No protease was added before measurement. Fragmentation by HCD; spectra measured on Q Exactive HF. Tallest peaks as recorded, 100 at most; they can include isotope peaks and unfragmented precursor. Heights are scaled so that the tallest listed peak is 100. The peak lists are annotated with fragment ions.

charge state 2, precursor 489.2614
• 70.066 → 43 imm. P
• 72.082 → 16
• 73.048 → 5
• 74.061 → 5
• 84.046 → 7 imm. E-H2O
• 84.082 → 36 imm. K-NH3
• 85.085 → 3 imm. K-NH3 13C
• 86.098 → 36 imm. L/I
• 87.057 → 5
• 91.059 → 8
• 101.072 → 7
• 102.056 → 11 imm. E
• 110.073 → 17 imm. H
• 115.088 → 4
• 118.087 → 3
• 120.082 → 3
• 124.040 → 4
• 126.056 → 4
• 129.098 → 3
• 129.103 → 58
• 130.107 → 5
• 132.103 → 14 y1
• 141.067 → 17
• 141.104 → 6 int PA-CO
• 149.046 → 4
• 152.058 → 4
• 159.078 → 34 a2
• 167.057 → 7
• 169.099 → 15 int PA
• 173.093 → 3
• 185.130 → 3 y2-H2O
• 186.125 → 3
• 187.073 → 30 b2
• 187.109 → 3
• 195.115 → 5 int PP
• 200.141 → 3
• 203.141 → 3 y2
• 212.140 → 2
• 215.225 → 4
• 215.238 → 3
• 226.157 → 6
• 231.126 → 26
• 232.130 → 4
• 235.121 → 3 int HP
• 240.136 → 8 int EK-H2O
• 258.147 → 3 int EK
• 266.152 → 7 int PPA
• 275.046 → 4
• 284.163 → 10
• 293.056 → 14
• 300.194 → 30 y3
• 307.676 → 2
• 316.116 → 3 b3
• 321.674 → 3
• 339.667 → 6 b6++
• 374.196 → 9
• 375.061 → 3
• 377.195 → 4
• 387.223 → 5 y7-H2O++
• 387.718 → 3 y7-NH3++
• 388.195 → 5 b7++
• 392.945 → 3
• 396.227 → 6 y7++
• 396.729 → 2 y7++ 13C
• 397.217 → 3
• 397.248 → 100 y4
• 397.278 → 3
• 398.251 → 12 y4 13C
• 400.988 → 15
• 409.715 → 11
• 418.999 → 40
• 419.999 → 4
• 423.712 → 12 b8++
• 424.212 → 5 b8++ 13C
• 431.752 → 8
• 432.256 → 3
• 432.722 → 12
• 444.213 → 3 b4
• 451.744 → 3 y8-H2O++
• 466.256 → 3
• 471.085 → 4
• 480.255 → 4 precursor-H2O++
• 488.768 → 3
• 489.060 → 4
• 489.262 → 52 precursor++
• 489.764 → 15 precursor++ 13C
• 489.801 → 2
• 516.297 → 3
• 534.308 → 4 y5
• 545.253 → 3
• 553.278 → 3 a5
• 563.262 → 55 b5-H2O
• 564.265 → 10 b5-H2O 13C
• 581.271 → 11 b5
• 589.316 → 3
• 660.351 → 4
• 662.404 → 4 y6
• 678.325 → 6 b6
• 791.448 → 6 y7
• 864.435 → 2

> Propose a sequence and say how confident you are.
#1 GEEKHPPAL 0.99

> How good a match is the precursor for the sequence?
theoretical_mz=489.2562; error=+10.7 ppm.